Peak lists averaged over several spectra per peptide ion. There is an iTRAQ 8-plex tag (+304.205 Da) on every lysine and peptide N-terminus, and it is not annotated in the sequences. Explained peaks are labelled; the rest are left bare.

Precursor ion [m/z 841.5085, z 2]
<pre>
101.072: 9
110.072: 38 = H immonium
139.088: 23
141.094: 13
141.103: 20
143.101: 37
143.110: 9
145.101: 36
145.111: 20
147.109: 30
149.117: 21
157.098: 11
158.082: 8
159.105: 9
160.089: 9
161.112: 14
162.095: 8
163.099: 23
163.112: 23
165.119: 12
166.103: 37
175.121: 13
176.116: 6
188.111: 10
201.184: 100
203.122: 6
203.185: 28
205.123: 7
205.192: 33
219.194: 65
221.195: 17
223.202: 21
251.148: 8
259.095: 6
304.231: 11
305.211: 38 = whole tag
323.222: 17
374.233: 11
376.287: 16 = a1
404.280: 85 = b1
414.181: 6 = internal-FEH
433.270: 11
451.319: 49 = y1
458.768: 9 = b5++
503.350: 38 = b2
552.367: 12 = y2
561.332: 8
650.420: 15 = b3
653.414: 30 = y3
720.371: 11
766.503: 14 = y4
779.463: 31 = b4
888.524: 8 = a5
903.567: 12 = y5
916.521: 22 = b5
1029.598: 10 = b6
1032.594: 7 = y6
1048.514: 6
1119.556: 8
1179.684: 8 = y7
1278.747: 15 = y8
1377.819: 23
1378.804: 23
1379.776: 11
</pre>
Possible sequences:
#1 VVFEHITTK (prob. 99%)
Modifications: only the fixed ones
Formula: C64[13C]14H128N18[15N]2O20
Calculated monoisotopic mass: 1681.0024 Da
Share of listed intensity explained: 36%
Taxon: Escherichia coli
Order not fixed by the main ion series: none

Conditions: The specimen is from Escherichia coli. Fragmentation technique: HCD.